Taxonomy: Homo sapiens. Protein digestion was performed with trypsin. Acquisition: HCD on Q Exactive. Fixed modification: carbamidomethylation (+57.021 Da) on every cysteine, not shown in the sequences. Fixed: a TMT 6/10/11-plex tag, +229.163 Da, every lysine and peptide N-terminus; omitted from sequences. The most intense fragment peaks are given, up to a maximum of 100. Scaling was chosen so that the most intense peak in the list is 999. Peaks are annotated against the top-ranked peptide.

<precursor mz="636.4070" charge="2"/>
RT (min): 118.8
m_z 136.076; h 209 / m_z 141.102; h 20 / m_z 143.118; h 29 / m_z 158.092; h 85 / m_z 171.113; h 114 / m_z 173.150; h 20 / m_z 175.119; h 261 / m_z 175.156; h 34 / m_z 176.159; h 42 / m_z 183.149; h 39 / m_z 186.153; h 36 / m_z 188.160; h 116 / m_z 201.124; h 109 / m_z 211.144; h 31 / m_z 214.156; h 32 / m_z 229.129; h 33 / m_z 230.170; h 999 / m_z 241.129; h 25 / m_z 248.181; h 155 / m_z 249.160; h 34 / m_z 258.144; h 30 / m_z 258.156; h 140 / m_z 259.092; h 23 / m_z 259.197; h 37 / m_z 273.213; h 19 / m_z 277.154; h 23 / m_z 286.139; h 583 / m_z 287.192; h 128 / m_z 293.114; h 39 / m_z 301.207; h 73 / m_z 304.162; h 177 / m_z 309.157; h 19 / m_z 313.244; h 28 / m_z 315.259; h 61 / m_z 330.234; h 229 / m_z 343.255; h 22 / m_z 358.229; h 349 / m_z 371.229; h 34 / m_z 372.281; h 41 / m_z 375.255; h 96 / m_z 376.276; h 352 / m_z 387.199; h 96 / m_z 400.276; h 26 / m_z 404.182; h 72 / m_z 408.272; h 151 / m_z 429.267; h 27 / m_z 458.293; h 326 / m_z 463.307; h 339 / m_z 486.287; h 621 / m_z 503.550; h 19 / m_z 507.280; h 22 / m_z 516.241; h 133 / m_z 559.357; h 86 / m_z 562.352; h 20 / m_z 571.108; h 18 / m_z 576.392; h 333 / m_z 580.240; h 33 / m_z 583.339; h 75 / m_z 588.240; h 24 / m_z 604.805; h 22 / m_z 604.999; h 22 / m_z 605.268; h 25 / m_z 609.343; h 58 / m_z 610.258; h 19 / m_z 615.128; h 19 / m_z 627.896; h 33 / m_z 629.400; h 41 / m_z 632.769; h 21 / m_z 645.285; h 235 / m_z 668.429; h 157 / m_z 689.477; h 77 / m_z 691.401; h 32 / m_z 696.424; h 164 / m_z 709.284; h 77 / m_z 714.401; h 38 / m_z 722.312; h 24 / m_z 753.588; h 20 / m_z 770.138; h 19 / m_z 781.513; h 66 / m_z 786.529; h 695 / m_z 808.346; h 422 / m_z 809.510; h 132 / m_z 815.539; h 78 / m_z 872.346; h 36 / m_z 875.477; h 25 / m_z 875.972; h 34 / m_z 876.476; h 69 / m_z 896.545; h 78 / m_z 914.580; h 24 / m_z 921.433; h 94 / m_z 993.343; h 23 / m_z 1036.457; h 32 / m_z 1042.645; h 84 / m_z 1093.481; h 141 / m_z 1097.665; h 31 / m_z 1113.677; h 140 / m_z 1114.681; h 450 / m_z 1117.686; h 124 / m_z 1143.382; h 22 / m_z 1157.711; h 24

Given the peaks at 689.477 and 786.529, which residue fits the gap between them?
Subtraction gives 97.052, which matches the residue mass of proline (P) (97.053).

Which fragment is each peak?
376.276 y1 | 463.307 y2 | 576.392 y3 | 689.477 y4 | 786.529 y5 | 914.580 y6 | 287.192 b1 | 358.229 b2 | 486.287 b3 | 583.339 b4 | 696.424 b5 | 809.510 b6 | 896.545 b7 | 259.197 a1 | 330.234 a2 | 458.293 a3 | 668.429 a5 | 781.513 a6 | 627.896 precursor-NH3++ | 230.170 tag ion

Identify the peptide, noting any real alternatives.
GAQPILSK (confidence 99%)

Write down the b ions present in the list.
b1, b2, b3, b4, b5, b6 and b7.

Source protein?
Perilipin-3 (PLIN3, O60664), residues 77 to 84.